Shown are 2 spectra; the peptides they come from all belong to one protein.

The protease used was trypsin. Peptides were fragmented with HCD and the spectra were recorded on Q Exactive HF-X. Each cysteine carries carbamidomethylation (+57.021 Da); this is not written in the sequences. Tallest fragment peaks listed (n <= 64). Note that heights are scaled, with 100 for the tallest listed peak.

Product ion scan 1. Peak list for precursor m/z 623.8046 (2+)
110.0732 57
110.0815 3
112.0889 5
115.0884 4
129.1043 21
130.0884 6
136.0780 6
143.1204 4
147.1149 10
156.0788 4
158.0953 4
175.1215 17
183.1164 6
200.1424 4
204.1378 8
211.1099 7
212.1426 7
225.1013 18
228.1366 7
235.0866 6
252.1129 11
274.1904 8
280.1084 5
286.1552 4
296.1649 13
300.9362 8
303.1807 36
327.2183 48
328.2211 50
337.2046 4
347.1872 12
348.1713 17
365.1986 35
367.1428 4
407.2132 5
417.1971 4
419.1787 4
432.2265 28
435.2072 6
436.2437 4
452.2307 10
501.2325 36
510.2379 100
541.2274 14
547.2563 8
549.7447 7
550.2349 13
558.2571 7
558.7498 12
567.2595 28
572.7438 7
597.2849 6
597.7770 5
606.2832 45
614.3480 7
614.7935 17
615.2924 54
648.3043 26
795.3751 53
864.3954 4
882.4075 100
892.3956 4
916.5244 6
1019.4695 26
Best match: LNHSFTDEQR
Conf.: almost certain
Next best: n/a
Explained peaks: 110.0732 -> immonium H, 112.0889 -> immonium R-NH3, 158.0953 -> y1-NH3, 175.1215 -> y1, 200.1424 -> a2, 211.1099 -> b2-NH3, 225.1013 -> int HS, 228.1366 -> b2, 252.1129 -> int NH, 286.1552 -> y2-NH3, 303.1807 -> y2, 337.2046 -> a3, 347.1872 -> b3-H2O, 348.1713 -> b3-NH3, 365.1986 -> b3, 432.2265 -> y3, 435.2072 -> b4-NH3, 452.2307 -> b4, 501.2325 -> y8-H2O^2, 510.2379 -> y8^2, 547.2563 -> y4, 558.2571 -> y9-H2O^2, 558.7498 -> y9-NH3^2, 567.2595 -> y9^2, 614.7935 -> parent-H2O^2, 615.2924 -> parent-NH3^2, 648.3043 -> y5, 795.3751 -> y6, 864.3954 -> y7-H2O, 882.4075 -> y7, 1019.4695 -> y8

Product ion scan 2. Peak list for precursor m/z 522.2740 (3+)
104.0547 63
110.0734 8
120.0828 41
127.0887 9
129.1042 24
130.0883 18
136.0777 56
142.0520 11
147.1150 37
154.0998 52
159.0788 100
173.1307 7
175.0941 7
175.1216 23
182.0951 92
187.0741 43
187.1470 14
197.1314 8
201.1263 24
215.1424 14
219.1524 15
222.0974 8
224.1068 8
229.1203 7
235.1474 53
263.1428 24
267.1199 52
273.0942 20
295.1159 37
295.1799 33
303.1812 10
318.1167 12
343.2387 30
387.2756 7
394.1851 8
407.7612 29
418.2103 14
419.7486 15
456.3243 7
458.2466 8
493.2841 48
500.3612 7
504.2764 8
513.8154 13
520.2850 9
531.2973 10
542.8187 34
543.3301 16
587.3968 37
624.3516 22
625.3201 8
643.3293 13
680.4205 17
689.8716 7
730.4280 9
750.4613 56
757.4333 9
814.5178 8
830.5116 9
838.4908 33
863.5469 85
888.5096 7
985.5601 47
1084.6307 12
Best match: N(deam)AMYVFSAHSLPVK
Conf.: almost certain
Next best: n/a
Explained peaks: 104.0547 -> immonium M, 110.0734 -> immonium H, 120.0828 -> immonium F, 129.1042 -> y1-H2O, 130.0883 -> y1-NH3, 136.0777 -> immonium Y, 147.1150 -> y1, 159.0788 -> a2, 173.1307 -> int SL-CO, 187.0741 -> b2, 197.1314 -> int PV, 201.1263 -> int SL, 235.1474 -> int YV-CO, 263.1428 -> int YV, 267.1199 -> int MY-CO, 295.1159 -> int MY, 318.1167 -> b3, 343.2387 -> y3, 394.1851 -> int MYV, 419.7486 -> y8^2, 456.3243 -> y4, 493.2841 -> y9^2, 542.8187 -> y10^2, 624.3516 -> y11^2, 680.4205 -> y6, 689.8716 -> y12^2, 838.4908 -> y8, 985.5601 -> y9, 1084.6307 -> y10

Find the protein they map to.
Coproporphyrin III ferrochelatase (hemH, A0A2X0R689, Brochothrix thermosphacta).

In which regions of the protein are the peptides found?
LNHSFTDEQR (163-172), NAMYVFSAHSLPVK (174-187).

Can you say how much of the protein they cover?
Covered residues: 24/310 (8%).